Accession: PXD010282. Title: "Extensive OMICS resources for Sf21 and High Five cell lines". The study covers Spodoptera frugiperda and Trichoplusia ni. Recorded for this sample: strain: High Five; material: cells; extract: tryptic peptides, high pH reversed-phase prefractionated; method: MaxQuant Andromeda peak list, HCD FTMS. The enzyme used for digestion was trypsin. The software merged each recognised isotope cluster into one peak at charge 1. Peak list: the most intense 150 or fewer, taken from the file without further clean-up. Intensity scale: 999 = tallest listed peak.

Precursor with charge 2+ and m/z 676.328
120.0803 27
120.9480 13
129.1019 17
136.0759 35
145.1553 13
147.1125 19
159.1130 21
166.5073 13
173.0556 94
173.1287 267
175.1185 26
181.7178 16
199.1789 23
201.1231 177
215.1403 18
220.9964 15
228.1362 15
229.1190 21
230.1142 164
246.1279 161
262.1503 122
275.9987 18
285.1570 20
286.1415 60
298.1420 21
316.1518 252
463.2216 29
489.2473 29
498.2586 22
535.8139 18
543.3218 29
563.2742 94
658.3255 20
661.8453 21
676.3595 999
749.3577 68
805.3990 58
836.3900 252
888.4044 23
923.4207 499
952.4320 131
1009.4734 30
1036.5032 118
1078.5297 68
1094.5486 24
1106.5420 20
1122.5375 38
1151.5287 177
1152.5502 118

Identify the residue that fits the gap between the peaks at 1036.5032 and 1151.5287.
A residue mass of 115.0269, that of aspartate (D), matches the observed gap of 115.0255.

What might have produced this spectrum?
SLDLSSWSVDSR
Confidence: confident
Other contenders: -

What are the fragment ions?
923.4207 y_8, 173.1287 a_2, 316.1518 b_3, 836.3900 y_7, 201.1231 b_2, 1151.5287 y_10, 262.1503 y_2, 1036.5032 y_9, 563.2742 y_5, 749.3577 y_6, 175.1185 y_1, 498.2586 b_5-H2O, 229.1190 int LD, 298.1420 b_3-H2O

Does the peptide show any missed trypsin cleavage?
No missed sites.

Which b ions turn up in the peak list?
b2 and b3.

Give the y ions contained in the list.
y1, y2, y5, y6, y7, y8, y9 and y10.